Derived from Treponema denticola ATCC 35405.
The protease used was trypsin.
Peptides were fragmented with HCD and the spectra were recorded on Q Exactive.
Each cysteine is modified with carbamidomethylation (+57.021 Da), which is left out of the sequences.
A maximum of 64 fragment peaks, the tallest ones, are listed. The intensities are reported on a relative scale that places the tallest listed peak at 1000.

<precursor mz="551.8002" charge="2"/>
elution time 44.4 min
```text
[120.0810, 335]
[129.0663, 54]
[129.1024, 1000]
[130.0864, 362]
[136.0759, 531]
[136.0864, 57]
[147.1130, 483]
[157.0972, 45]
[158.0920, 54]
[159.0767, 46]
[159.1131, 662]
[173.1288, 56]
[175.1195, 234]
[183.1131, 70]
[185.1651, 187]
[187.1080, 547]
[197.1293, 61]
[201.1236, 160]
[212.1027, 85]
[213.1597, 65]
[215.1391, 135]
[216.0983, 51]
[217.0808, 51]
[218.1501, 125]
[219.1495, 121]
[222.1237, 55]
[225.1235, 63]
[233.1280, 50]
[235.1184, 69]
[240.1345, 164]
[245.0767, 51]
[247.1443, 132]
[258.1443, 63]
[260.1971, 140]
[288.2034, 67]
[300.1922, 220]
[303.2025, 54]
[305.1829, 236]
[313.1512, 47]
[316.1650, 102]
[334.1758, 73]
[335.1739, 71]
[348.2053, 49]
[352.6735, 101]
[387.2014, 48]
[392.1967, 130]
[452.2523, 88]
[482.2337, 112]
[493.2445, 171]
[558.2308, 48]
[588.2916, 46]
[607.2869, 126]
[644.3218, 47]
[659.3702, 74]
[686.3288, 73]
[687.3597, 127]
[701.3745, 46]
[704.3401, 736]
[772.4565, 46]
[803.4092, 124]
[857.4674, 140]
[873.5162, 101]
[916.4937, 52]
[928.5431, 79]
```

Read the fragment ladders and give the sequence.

At charge 2+, a precursor m/z of 551.8002 gives a neutral mass of 1101.586 Da.

y ions read from the C-terminal end; the starting point is water plus a proton (19.018):
y1 147.1130: +128.0952 = K
y3 335.1739: +188.0609 = a gap (could be G + M, or S + T, in either order)
y4 392.1967: +57.0228 = G
y5 493.2445: +101.0478 = T
y6 607.2869: +114.0424 = N
y7 704.3401: +97.0532 = P
y8 803.4092: +99.0691 = V
y9 916.4937: +113.0845 = L/I
Remainder from the last y ion to MH+: 186.10 = a gap (could be S + V, in either order)

b series, read from the N-terminus, beginning at a proton (1.007):
b2 187.1080: +186.1007 = a gap (could be S + V, in either order)
b3 300.1922: +113.0842 = L/I

Putting the steps together: [186.1007]LVPNTG[188.0609]K. This is not a full sequence. Any L could be I.

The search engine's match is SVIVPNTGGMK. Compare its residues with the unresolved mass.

Gap 186.1007 -> SV (186.100)
Gap 188.0609 -> GM (188.062)
The whole peptide comes to 1101.585 Da, against 1101.586 measured.

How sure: 0.99
Explained peaks: [(129.1024, "y1-H2O"), (130.0864, "y1-NH3"), (147.1130, "y1"), (159.1131, "a2"), (187.1080, "b2"), (216.0983, "internal-TGG"), (300.1922, "b3"), (313.1512, "internal-PNT"), (335.1739, "y3"), (352.6735, "y7++"), (392.1967, "y4"), (493.2445, "y5"), (558.2308, "internal-PNTGGM"), (607.2869, "y6"), (686.3288, "y7-H2O"), (704.3401, "y7"), (803.4092, "y8"), (916.4937, "y9")]